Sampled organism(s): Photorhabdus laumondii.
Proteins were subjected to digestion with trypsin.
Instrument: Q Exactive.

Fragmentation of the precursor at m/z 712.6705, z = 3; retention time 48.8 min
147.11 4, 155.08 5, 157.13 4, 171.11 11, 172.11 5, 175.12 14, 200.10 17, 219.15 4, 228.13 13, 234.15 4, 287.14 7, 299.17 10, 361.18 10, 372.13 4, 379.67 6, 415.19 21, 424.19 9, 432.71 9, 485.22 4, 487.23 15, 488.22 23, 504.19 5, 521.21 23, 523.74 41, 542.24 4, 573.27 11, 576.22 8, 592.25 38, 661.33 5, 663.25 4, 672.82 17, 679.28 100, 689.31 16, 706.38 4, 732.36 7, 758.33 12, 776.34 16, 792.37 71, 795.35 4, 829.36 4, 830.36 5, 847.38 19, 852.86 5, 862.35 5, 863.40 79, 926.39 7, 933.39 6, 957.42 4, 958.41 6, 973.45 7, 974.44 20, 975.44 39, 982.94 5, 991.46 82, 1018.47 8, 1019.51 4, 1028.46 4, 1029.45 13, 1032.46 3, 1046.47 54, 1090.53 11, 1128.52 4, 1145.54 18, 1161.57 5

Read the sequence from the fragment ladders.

Precursor m/z = 712.6705, charge = 3+, neutral mass = 2134.990 Da.

y ions: C-terminus first, starting mass water plus a proton (19.018):
y1 175.12: +156.10 = R
y? 361.18: +186.06 = possibly W, or A + D, or E + G
y? 521.21: +160.03 = C(+57.02)
y? 592.25: +71.04 = A
y? 679.28: +87.03 = S
y? 792.37: +113.09 = L/I
y? 863.40: +71.03 = A
y? 991.46: +128.06 = Q
y? 1090.53: +99.07 = V
y? 1161.57: +71.04 = A
Final y -> MH+: 974.43 = an unread stretch

b series from the N-terminal end, starting value H+ (1.007):
b? 485.22: +484.21 = an unread stretch
b? 542.24: +57.02 = G
b? 689.31: +147.07 = F
b? 776.34: +87.03 = S
b? 847.38: +71.04 = A
b? 975.44: +128.06 = Q
b? 1046.47: +71.03 = A
b? 1145.54: +99.07 = V

Combined: <gap 484.21>GFSAQAVQALSAC(+57.02)<gap 186.06>R. These steps give only the mass of each gap. L stands for leucine or isoleucine, which have the same mass.

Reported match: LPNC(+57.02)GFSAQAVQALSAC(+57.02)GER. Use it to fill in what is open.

484.21: LPNC(+57.02), 484.210 by calculation
186.06: GE, 186.064 by calculation
Its calculated mass is 2134.989 Da, and the precursor gives 2134.990.

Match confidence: strong
Labelled peaks: 175.12: y1; 361.18: y3; 521.21: y4; 592.25: y5; 679.28: y6; 792.37: y7; 863.40: y8; 991.46: y9; 1090.53: y10; 1161.57: y11; 485.22: b4; 542.24: b5; 689.31: b6; 776.34: b7; 847.38: b8; 975.44: b9; 1046.47: b10; 1145.54: b11; 287.14: y2-NH3; 504.19: y4-NH3; 973.45: y9-H2O; 974.44: y9-NH3; 487.23: y9-H2O(2+); 758.33: b7-H2O; 829.36: b8-H2O; 830.36: b8-NH3; 957.42: b9-H2O; 958.41: b9-NH3; 1028.46: b10-H2O; 1029.45: b10-NH3; 1128.52: b11-NH3; 1018.47: a10; 171.11: AV internal; 172.11: AQ-CO internal; 200.10: AQ internal; 228.13: VQ internal; 299.17: QAV internal; 372.13: PNC(+57.02) internal; 576.22: PNC(+57.02)GF internal; 663.25: PNC(+57.02)GFS internal